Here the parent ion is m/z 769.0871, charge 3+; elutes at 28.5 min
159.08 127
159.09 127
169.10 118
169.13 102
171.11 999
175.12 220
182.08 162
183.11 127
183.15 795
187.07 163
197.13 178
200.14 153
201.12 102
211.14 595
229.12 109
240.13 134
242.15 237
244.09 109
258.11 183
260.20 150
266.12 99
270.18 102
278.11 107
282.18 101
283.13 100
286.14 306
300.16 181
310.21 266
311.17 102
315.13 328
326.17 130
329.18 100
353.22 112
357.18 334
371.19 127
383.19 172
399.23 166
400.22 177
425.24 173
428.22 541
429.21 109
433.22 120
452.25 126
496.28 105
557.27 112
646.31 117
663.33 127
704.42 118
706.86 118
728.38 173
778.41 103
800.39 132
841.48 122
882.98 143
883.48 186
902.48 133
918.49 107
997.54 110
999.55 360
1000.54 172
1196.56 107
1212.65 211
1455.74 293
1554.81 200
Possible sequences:
#1 IGIDAAPIVGGEGGVGTHTTELLK - 99%
Mods: none
Chemical formula: C101H169N27O34
Backbone bonds with an ion: 12 of 23
Source protein: Putative Mannosyltransferase (NITMOv2_3519, A0A0K2GG51)
Position in protein: 3-26
Observed mass: 2304.239 Da
Annotated peaks: 171.11 -> b2, 240.13 -> int(AAP), 244.09 -> int(GGE), 258.11 -> int(DAA), 260.20 -> y2, 270.18 -> int(IVG), 282.18 -> int(API), 286.14 -> int(GID), 300.16 -> int(IDA), 310.21 -> int(PIV), 353.22 -> int(AAPI), 357.18 -> int(GIDA), 371.19 -> int(IDAA), 399.23 -> b4, 452.25 -> b5-H2O, 704.42 -> y6, 728.38 -> y15++, 841.48 -> y7, 882.98 -> y18++, 883.48 -> y18++ 13C, 902.48 -> b20++, 918.49 -> y19++, 999.55 -> y9, 1212.65 -> y12, 1455.74 -> y15, 1554.81 -> y16

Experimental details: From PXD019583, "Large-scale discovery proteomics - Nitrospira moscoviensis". The sample material stems from Nitrospira moscoviensis. Sample conditions: strain: M-1; genome: NZ_CP011801.1; material: cells; medium: NOB mineral salts medium with nitrite; setting: membrane bioreactor, steady state; extract: membrane protein fraction (DDM solubilised). The enzyme used for digestion was trypsin. Measured on Q Exactive.